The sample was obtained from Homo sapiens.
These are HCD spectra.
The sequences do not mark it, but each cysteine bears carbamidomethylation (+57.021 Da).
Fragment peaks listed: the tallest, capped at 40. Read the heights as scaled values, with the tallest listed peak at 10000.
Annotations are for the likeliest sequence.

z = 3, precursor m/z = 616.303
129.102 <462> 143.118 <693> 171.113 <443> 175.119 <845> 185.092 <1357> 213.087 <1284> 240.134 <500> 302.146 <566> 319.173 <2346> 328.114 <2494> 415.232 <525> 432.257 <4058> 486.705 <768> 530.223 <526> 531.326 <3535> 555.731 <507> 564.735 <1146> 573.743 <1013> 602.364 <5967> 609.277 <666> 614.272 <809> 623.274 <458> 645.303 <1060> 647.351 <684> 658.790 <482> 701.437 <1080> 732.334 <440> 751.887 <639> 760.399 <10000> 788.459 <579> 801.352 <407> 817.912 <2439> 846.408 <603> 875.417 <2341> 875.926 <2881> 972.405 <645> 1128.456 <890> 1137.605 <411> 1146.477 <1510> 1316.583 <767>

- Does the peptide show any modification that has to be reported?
  The answer is no.

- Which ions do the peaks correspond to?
  internal VA-CO (143.118), internal VA (171.113), y1 (175.119), a2 (185.092), b2 (213.087), y3-NH3 (302.146), y3 (319.173), b3 (328.114), y4-NH3 (415.232), y4 (432.257), b8++ (486.705), b9++ (530.223), y5 (531.326), b10-H2O++ (564.735), b10++ (573.743), y6 (602.364), b11-H2O++ (614.272), b11++ (623.274), internal PERFD (645.303), y12++ (647.351), b12++ (658.790), y7 (701.437), internal PERFDS (732.334), y14-NH3++ (751.887), y14++ (760.399), y8 (788.459), y15++ (817.912), b8 (972.405), b10-H2O (1128.456), b10 (1146.477), b12 (1316.583)

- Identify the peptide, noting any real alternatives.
  PDDPERFDSSVAVLGSR (prob. 0.99)

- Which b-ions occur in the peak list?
  b2, b3, b8, b9, b10, b11 and b12.

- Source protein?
  E3 ubiquitin-protein ligase TRIM69 (TRIM69, Q86WT6), residues 355 to 371.

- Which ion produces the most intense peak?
  m/z 760.399 is labelled y14++, which refers to the last 14 residues (PERFDSSVAVLGSR), charge 2+.

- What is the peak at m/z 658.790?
  m/z 658.790 = b12++; the first 12 residues (PDDPERFDSSVA), charge 2+.